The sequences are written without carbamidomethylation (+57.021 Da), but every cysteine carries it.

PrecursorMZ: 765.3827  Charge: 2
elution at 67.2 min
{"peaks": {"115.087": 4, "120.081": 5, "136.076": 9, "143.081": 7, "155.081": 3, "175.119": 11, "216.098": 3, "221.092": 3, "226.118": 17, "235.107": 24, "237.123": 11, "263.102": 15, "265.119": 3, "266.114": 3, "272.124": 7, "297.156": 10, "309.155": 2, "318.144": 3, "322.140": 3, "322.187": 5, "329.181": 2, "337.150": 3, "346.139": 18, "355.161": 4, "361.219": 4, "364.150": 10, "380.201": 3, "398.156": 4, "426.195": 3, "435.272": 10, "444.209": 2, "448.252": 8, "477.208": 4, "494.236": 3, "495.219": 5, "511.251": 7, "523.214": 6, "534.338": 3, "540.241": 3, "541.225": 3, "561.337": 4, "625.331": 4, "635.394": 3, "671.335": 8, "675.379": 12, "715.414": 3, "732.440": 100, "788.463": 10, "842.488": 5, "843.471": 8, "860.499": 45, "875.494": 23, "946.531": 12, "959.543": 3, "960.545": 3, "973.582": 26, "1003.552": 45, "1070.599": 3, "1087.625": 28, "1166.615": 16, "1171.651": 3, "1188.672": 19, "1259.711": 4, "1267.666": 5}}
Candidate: DFTYGASLNLSSVR
Match probability: 0.99
Other candidates: none found
Molecular formula: C67H104N18O23; Monoisotopic mass: 1528.7522 Da; Precursor mass error: -0.9 ppm; Share of listed intensity explained: 38%; Cleavages seen: 11 of 13; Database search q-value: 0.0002; From protein: TonB-dependent receptor (PBR_0283, D8DV04); Residues: 901-914; Order not shown by the fragments: D1-F2, S12-V13
Annotation: 1003.552 [y10], 235.107 [a2], 875.494 [y8], 346.139 [b3-H2O], 1166.615 [y11], 263.102 [b2], 675.379 [y6], 946.531 [y9], 175.119 [y1], 364.150 [b3], 788.463 [y7], 136.076 [imm(Y)], 448.252 [y4], 120.081 [imm(F)], 1267.666 [y12], 361.219 [y3], 561.337 [y5], 625.331 [y12-H2O++], 216.098 [GAS internal], 322.140 [TYG internal], 329.181 [GASL internal]

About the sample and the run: Species: Segatella baroniae B14. The sample: strain: B14; material: cells; medium: M2-B. Digested with trypsin. Mass spectrometer: Q Exactive HF. Fragmentation method: HCD.